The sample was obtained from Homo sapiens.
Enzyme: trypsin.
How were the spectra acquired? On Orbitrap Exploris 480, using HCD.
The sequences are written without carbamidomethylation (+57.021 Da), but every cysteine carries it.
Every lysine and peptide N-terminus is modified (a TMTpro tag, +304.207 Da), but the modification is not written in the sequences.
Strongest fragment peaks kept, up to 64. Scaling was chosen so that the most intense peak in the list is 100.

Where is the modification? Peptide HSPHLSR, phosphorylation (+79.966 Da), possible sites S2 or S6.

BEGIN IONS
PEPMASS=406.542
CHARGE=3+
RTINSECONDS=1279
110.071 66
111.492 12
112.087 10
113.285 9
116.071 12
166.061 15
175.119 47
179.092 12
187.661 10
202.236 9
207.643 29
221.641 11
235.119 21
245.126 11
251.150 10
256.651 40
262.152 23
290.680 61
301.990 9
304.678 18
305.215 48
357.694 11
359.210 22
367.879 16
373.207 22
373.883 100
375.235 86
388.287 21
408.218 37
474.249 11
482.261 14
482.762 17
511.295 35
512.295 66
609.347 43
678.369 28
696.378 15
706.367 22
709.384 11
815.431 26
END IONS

The ion evidence from y3 at 375.235, y4 at 512.295 and y5 at 609.347 matches a modified S2 and not a modification on S6. Modification site S2, peptide HS[Phospho]PHLSR.

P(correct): 0.99
Assignments: 110.071 imm(H), 112.087 imm(R-17), 175.119 y1, 221.641 b1^2+, 235.119 internal PH, 245.126 y2-17, 251.150 internal HL, 256.651 y4^2+, 262.152 y2, 304.678 b3-98^2+, 305.215 cleaved tag, 373.207 b4-98^2+, 373.883 prec-98^3+, 375.235 y3, 511.295 b2-98, 512.295 y4, 609.347 y5, 678.369 y6-98